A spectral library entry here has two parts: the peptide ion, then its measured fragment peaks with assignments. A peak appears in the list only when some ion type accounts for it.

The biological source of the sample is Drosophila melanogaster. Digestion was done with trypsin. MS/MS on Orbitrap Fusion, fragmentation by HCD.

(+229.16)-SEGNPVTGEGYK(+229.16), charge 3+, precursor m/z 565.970
136.076 3 immonium Y
159.077 3 int. TG
169.134 6 int. PV-CO
187.072 3 int. EG
197.129 1 int. PV
201.124 1 int. VT
230.170 9 cleaved tag
280.166 2 int. PVT-H2O
288.119 1 int. TGE
298.176 2 int. PVT
317.202 2 b1
376.276 19 y1
446.245 4 b2
485.256 1 b3-H2O
503.267 9 b3
539.340 10 y2
589.315 11 a4
596.361 24 y3
599.300 1 b4-H2O
600.282 2 b4-NH3
617.310 100 b4
707.394 1 y4-H2O
714.363 4 b5
725.405 5 y4
782.426 13 y5
785.437 3 a6
813.432 5 b6
865.464 2 y6-H2O
883.474 23 y6
P(correct): 0.99

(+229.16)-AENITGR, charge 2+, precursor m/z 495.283
157.108 3 y1-H2O
158.093 26 y1-NH3
175.119 55 y1
215.114 14 y2-NH3
230.170 77 cleaved tag
232.140 8 y2
273.212 18 a1
301.207 29 b1
316.161 15 y3-NH3
333.188 8 y3
402.255 18 a2
430.250 28 b2
446.272 7 y4
486.277 7 precursor-H2O²⁺
486.770 4 precursor-NH3²⁺
516.299 13 a3
543.288 9 y5-NH3
544.293 100 b3
560.315 26 y5
629.382 27 a4
657.377 42 b4
689.358 15 y6
730.429 4 a5
758.425 16 b5
815.447 8 b6
P(correct): 0.99